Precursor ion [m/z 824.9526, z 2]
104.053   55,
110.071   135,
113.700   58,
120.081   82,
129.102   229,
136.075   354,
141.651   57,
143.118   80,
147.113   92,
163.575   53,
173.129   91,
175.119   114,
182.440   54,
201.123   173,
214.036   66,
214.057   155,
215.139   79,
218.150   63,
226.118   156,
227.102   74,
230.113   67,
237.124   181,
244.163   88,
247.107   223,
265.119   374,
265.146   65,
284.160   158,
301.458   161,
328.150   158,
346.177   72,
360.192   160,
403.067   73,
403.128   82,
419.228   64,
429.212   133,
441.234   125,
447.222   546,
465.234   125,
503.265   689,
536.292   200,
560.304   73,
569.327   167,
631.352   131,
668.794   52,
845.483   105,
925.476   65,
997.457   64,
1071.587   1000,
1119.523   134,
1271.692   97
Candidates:
#1 YTISIPETLKPQMK, 99%
Modified residues: none
Chemical formula: C75H125N17O22S
Explained intensity: 72%
Taxon: Sus scrofa
Observed mass: 1647.891 Da
Ions assigned: 147.113: y1, 503.265: y4, 631.352: y5, 845.483: y7, 1071.587: y9, 536.292: y9++, 1271.692: y11, 265.119: b2, 465.234: b4, 129.102: y1-H2O, 247.107: b2-H2O, 360.192: b3-H2O, 447.222: b4-H2O, 560.304: b5-H2O, 237.124: a2, 173.129: internal-IS-CO, 201.123: internal-IS, 215.139: internal-TI, 226.118: internal-PQ, 227.102: internal-PE, 328.150: internal-PET, 441.234: internal-IPET, 569.327: internal-PETLK, 104.053: immonium M, 136.075: immonium Y

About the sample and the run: The sample under study is from Sus scrofa domesticus. The peptides result from digestion with trypsin. The peptide ions were fragmented by HCD; the mass spectrometer was Q Exactive HF.